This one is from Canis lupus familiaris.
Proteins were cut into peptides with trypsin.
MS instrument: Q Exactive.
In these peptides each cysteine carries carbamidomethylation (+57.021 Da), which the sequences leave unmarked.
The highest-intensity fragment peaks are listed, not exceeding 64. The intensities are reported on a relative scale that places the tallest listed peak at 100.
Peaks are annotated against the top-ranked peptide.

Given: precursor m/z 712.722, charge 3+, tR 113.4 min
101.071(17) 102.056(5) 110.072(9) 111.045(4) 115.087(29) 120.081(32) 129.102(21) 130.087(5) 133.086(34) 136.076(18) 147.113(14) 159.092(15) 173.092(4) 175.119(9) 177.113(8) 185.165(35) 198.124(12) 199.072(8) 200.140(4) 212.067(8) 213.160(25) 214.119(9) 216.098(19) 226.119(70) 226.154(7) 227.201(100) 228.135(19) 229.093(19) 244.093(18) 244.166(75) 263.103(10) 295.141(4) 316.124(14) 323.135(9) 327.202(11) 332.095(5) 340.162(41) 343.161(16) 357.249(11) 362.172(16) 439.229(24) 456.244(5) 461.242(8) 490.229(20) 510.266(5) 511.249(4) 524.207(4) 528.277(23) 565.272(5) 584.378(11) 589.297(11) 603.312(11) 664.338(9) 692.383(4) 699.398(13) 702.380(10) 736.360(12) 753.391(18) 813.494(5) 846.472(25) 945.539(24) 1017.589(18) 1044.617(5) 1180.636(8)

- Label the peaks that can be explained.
  y1 +K at 147.113 | y2 +P at 244.166 | y3 +I at 357.249 | y5 +VQ at 584.378 | y6 +D at 699.398 | y7 +F at 846.472 | y8 +V at 945.539 | y9 +V at 1044.617 | y12(2+) +PQN at 692.383 | b2 +LV at 213.160 | b3 +N at 327.202 | b5 +NS at 528.277 | b7 +PQ at 753.391 | y1-H2O at 129.102 | y1-NH3 at 130.087 | y2-H2O at 226.154 | b5-H2O at 510.266 | b5-NH3 at 511.249 | b7-NH3 at 736.360 | a2 at 185.165 | int(NNS) at 316.124 | int(PQN) at 340.162 | int(DVQ) at 343.161 | int(VFD) at 362.172 | int(PQNV) at 439.229 | int(DVQI) at 456.244 | int(VVFD) at 461.242 | int(FDVQ) at 490.229 | int(PQPQN) at 565.272 | int(PQPQNV) at 664.338 | Imm-Q at 101.071 | Imm-F at 120.081

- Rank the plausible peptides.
  LVNNSPQPQNVVFDVQIPK (99%)

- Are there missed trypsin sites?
  The peptide contains none.

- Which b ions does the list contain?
  b2, b3, b5 and b7.

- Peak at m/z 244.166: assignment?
  Ion: y2. m/z: 244.166. Corresponds to the last 2 residues (PK), charge 1+.